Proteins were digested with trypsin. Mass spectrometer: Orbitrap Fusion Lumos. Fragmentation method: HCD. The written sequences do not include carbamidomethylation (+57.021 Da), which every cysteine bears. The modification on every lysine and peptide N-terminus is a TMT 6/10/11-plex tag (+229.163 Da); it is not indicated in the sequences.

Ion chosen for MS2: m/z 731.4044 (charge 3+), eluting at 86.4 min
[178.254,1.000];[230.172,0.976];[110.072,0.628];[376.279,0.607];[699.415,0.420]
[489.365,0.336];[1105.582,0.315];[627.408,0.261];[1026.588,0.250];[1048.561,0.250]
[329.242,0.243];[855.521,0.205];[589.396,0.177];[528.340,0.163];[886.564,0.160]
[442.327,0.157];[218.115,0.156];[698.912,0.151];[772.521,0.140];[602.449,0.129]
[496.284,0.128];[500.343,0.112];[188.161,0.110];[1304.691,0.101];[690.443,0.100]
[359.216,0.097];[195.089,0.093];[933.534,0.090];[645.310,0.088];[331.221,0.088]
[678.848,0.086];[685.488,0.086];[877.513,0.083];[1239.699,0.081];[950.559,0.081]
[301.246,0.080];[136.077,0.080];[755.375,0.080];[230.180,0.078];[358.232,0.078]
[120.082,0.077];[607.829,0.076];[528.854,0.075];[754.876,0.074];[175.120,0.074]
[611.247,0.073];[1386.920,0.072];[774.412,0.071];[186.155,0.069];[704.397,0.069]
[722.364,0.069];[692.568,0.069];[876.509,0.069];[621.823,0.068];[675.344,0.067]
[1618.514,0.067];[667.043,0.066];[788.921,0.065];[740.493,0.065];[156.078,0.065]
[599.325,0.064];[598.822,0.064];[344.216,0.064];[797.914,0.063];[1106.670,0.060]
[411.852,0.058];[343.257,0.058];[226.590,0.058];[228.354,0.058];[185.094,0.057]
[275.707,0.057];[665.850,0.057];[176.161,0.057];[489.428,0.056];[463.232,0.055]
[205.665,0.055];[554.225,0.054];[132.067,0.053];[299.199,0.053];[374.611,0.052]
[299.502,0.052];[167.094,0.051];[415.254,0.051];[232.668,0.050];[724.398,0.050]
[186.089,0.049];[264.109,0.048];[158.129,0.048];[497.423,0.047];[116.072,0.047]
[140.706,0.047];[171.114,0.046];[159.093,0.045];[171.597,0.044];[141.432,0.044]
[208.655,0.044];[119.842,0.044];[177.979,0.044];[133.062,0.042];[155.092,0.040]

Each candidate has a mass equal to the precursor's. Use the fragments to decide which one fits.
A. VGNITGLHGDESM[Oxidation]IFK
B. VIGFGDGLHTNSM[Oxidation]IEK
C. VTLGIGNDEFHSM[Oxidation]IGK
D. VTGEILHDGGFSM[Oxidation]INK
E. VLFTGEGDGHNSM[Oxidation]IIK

Which one? E, VLFTGEGDGHNSM[Oxidation]IIK. Matches (b and y ions) = 2 for A, 3 for B, 2 for C, 3 for D and 15 for E.

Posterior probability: 99%
Explained peaks:
110.072 immonium H
120.082 immonium F
230.172 intact tag
301.246 a1
329.242 b1
376.279 y1
442.327 b2
489.365 y2
589.396 b3
602.449 y3
621.823 b10^2
678.848 b11^2
685.488 y4-64
690.443 b4
722.364 b12^2
772.521 y5-64
876.509 b6
886.564 y6-64
933.534 b7
950.559 y6
1048.561 b8
1105.582 b9